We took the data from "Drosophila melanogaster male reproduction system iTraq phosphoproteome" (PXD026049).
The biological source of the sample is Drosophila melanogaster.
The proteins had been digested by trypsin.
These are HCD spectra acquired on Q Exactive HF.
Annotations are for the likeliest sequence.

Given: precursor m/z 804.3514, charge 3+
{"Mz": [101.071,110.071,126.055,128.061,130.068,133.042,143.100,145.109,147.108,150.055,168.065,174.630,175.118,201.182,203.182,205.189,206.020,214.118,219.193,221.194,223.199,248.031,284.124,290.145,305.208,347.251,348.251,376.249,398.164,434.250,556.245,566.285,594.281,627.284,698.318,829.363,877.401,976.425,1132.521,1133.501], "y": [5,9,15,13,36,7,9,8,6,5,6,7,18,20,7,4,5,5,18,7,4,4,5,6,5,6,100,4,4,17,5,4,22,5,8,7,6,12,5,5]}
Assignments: 175.12 (y1+ +R); 290.15 (y2+ +D); 556.25 (y4+ +HE); 627.28 (y5+ +A); 698.32 (y6+ +A); 829.36 (y7+ +M); 976.43 (y8+ +F); 1132.52 (y10+ +GV); 434.25 (b1+ +[iTRAQ8plex]-E); 594.28 (b2+ +C[Carbamidomethyl]); 877.40 (b5+ +PGE); 566.29 (a2+); 284.12 (int PGE); 398.16 (int PGEN); 110.07 (immonium H); 133.04 (immonium C(cam))
Proposed peptide: [iTRAQ8plex]-EC[Carbamidomethyl]PGENC[Carbamidomethyl]GAGVFMAAHEDR
Chance of being right: 0.99
Lower-ranked matches: -
Theoretical neutral mass: 2410.0407 Da
Precursor mass error: -3.5 ppm
Intensity explained: 32%
Bonds covered: 11 of 18
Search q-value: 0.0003
Protein match: Ubiquitin-ribosomal protein eS31 fusion protein (RpS27A, P15357)
Taxon: Drosophila melanogaster
Residues whose order the peaks leave open: P3-E5, N6-A9, G10-V11, H16-E17